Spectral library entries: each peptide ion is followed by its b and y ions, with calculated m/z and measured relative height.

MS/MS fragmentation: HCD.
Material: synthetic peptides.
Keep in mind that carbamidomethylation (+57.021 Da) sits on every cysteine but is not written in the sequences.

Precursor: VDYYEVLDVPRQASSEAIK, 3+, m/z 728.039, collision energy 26
147.113 = 6.0 = y1;
215.103 = 22.0 = b2;
260.197 = 2.0 = y2;
331.234 = 2.0 = y3;
378.166 = 22.0 = b3;
541.229 = 3.0 = b4;
543.799 = 13.0 = y10++;
593.333 = 19.0 = y11++;
650.846 = 27.0 = y12++;
670.272 = 8.0 = b5;
707.388 = 49.0 = y13++;
756.923 = 52.0 = y14++;
769.340 = 5.0 = b6;
821.444 = 100.0 = y15++;
882.424 = 2.0 = b7;
902.976 = 74.0 = y16++;
984.507 = 63.0 = y17++;
997.451 = 1.0 = b8;
1042.021 = 30.0 = y18++;
1086.590 = 2.0 = y10;
1185.659 = 2.0 = y11;
1300.686 = 1.0 = y12

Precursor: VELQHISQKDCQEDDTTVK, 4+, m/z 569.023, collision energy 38
147.113 = 100.0 = y1;
229.118 = 61.6 = b2;
246.181 = 46.6 = y2;
347.229 = 17.8 = y3;
448.277 = 46.6 = y4;
563.304 = 28.8 = y5;
601.944 = 5.5 = y15+++;
607.320 = 13.7 = b5;
669.796 = 19.2 = y11++;
678.330 = 31.5 = y6;
777.341 = 28.8 = y13++;
807.373 = 41.1 = y7;
833.883 = 23.3 = y14++;
902.413 = 16.4 = y15++;
935.432 = 17.8 = y8;
1095.462 = 21.9 = y9;
1210.489 = 27.4 = y10;
1338.584 = 8.2 = y11

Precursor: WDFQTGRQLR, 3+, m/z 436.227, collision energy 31
175.119 = 14.0 = y1;
288.203 = 2.0 = y2;
302.114 = 2.0 = b2;
315.196 = 3.0 = y5++;
365.720 = 7.0 = y6++;
416.262 = 3.0 = y3;
429.749 = 13.0 = y7++;
503.283 = 69.0 = y8++;
560.797 = 100.0 = y9++

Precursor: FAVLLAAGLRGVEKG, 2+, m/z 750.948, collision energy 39
204.134 = 8.0 = y2;
219.113 = 100.0 = b2;
318.181 = 62.0 = b3;
333.177 = 2.0 = y3;
431.265 = 9.0 = b4;
479.277 = 2.0 = y10++;
489.267 = 3.0 = y5;
535.819 = 2.0 = y11++;
544.349 = 1.0 = b5;
592.362 = 2.0 = y12++;
615.386 = 1.0 = b6;
641.896 = 1.0 = y13++;
645.368 = 4.0 = y6;
758.452 = 4.0 = y7;
815.473 = 21.0 = y8;
886.510 = 35.0 = y9;
957.548 = 67.0 = y10;
1070.632 = 48.0 = y11;
1183.716 = 24.0 = y12;
1282.784 = 5.0 = y13;
1297.763 = 2.0 = b13;
1353.821 = 1.0 = y14

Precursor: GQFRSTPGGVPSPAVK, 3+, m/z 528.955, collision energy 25
147.113 = 1.0 = y1;
186.087 = 3.0 = b2;
299.682 = 42.0 = y6++;
339.172 = 1.0 = b6++;
387.698 = 1.0 = b7++;
414.271 = 7.0 = y4;
416.209 = 2.0 = b8++;
444.720 = 16.0 = b9++;
454.764 = 15.0 = y10++;
494.254 = 20.0 = b10++;
501.303 = 3.0 = y5;
598.356 = 100.0 = y6;
677.337 = 16.0 = b6;
697.424 = 2.0 = y7;
700.388 = 8.0 = y14++;
754.446 = 2.0 = y8;
811.467 = 4.0 = y9;
831.411 = 2.0 = b8;
888.432 = 36.0 = b9;
908.520 = 3.0 = y10;
987.501 = 18.0 = b10

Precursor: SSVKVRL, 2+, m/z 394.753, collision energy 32
175.071 = 17.0 = b2;
258.187 = 10.0 = y4++;
288.203 = 7.0 = y2;
307.721 = 14.0 = y5++;
329.206 = 6.0 = b6++;
351.237 = 20.0 = y6++;
387.271 = 44.0 = y3;
515.366 = 100.0 = y4;
614.435 = 43.0 = y5;
701.467 = 8.0 = y6

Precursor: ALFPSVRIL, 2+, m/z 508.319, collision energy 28
185.128 = 24.0 = b2;
332.197 = 5.0 = b3;
342.724 = 51.0 = y6++;
401.287 = 1.0 = y3;
416.258 = 29.0 = y7++;
500.355 = 2.0 = y4;
587.388 = 14.0 = y5;
684.440 = 100.0 = y6;
831.509 = 18.0 = y7

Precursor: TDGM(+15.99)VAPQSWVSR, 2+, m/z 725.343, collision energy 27
175.119 = 2.0 = y1;
217.082 = 2.0 = b2;
262.151 = 6.0 = y2;
274.103 = 6.0 = b3;
361.219 = 4.0 = y3;
421.139 = 15.0 = b4;
430.225 = 2.0 = y7++;
520.207 = 10.0 = b5;
547.299 = 3.0 = y4;
588.795 = 1.0 = y10++;
591.244 = 13.0 = b6;
617.306 = 2.0 = y11++;
634.331 = 6.0 = y5;
762.389 = 2.0 = y6;
859.442 = 100.0 = y7;
930.479 = 50.0 = y8;
1029.548 = 17.0 = y9;
1233.604 = 2.0 = y11